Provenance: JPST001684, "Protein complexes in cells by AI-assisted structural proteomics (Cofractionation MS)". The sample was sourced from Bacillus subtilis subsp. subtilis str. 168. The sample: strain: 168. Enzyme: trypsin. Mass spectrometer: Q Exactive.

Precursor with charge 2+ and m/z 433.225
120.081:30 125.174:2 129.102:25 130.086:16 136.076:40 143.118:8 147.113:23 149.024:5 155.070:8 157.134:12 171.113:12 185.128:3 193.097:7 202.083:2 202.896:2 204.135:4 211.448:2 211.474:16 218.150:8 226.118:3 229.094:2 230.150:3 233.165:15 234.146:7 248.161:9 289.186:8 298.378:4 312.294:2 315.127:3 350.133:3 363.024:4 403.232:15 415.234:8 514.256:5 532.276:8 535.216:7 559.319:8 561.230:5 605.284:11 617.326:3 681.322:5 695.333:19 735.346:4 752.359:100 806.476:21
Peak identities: 147.113 y1, 218.150 y2, 289.186 y3, 403.232 y4, 532.276 y5, 695.333 y6, 752.359 y7, 171.113 b2, 129.102 y1-H2O, 130.086 y1-NH3, 514.256 y5-H2O, 143.118 a2, 315.127 int ENA, 350.133 int GYE, 136.076 imm. Y
Peptide candidates:
  IGYENAAK [0.99]
Calculated monoisotopic mass: 864.4341 Da | Bond coverage: 7 of 7 | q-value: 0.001 | Protein: Fumarate hydratase class II (fumC, P07343) | Position in protein: 414-421